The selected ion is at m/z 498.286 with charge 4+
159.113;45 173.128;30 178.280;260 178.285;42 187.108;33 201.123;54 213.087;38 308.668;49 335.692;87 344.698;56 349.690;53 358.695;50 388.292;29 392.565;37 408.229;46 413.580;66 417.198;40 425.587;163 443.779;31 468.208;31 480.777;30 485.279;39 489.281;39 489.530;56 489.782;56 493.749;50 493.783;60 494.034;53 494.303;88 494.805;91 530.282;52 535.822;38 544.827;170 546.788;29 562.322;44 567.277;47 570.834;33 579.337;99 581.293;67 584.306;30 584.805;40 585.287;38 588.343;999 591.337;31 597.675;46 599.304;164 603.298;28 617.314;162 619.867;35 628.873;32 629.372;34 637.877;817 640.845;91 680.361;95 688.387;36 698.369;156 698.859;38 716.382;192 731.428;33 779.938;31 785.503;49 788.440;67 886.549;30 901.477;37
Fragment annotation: internal SV-CO at 159.113; a2 at 173.128; internal SV at 187.108; b2 at 201.123; y3 at 388.292; y10 3+ at 392.565; internal STLD at 417.198; y11 3+ at 425.587; y7 2+ at 443.779; p-H2O 4+ at 493.783; p-NH3 4+ at 494.034; y8 2+ at 494.303; y8 2+ M+1 at 494.805; b5 at 530.282; y9-H2O 2+ at 535.822; y9 2+ at 544.827; y10-H2O 2+ at 579.337; y10 2+ at 588.343; b6-H2O at 599.304; b6 at 617.314; y11-H2O 2+ at 628.873; y11-H2O 2+ M+1 at 629.372; y11 2+ at 637.877; a7 at 688.387; b7-H2O at 698.369; b7 at 716.382; y6 at 785.503; y14 2+ at 788.440; y7 at 886.549
Ranked matches:
* LSTLDSVVSTTTHFILKK	confident, 99%
Mods: none
Chemical formula: C90H152N22O28
Theoretical neutral mass: 1989.1146 Da
Intensity explained: 68%
Source protein: Uncharacterized HTH-type transcriptional regulator YugG (yugG, O05236)
Species: Bacillus subtilis
Precursor neutral mass: 1989.115 Da

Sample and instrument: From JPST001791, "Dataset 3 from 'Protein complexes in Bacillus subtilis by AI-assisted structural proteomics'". The sample comes from Bacillus subtilis subsp. subtilis str. 168. Recorded for this sample: strain: 168; material: cells, soluble proteome; treatment: in-cell crosslinking with DSSO; extract: crosslinked peptides enriched by cation exchange and size exclusion chromatography. Protease for the digest: trypsin. Mass spectrometer: Orbitrap Fusion Lumos.